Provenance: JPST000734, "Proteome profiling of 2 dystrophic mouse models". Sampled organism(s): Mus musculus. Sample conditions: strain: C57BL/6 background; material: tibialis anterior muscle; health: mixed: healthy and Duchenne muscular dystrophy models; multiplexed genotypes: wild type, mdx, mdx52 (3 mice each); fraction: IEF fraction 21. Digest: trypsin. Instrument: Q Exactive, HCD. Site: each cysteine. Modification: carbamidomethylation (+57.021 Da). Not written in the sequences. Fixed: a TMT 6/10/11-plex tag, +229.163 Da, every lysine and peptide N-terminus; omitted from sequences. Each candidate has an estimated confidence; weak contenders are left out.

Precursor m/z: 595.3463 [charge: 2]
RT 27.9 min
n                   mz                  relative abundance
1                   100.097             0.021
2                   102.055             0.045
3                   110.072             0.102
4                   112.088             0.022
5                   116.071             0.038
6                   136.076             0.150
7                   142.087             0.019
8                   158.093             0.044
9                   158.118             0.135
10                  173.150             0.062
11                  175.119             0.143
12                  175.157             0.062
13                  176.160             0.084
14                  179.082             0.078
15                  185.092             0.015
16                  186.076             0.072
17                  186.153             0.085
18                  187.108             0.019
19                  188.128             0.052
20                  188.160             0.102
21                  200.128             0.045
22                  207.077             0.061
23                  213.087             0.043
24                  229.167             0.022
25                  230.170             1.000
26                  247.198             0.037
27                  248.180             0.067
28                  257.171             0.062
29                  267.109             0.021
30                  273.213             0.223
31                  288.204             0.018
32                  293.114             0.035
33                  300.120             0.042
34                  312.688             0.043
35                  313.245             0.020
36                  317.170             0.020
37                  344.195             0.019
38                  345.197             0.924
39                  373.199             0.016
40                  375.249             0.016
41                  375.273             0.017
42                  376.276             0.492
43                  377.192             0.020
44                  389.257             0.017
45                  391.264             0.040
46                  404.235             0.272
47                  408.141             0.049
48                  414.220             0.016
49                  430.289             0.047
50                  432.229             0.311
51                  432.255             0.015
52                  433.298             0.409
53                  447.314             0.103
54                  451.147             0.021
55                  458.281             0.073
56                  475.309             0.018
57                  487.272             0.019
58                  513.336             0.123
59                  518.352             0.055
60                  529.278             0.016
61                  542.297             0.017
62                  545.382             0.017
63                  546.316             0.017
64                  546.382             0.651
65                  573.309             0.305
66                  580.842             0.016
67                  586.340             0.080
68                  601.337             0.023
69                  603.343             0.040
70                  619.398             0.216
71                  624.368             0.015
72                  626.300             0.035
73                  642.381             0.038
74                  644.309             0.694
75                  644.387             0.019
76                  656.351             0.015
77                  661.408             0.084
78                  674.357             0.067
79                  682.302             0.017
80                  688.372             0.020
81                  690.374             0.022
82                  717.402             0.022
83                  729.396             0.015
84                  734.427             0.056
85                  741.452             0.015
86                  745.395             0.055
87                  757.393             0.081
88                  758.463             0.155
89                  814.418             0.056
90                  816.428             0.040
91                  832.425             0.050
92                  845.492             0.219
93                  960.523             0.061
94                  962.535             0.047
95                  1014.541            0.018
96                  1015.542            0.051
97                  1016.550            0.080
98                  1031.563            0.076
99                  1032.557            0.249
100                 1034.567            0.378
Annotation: int SP 185.092 | int PD 213.087 | whole tag 230.170 | int SPD 300.120 | b1 345.197 | y1 376.276 | a2 404.235 | b2-H2O 414.220 | b2 432.229 | y2 433.298 | b3 529.278 | y3 546.382 | p-H2O(2+) 586.340 | b4-H2O 626.300 | b4 644.309 | y4-NH3 644.387 | y4 661.408 | a5 729.396 | b5 757.393 | y5 758.463 | b6 814.418 | y6 845.492
What it could be:
#1 DSPDIGK [almost certain]
Mods: only the fixed ones; Error: +2.1 ppm; Cleavages seen: 6 of 6; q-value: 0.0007; Source protein: Xin actin-binding repeat-containing protein 2 (Xirp2, Q4U4S6); Precursor neutral mass: 1188.678 Da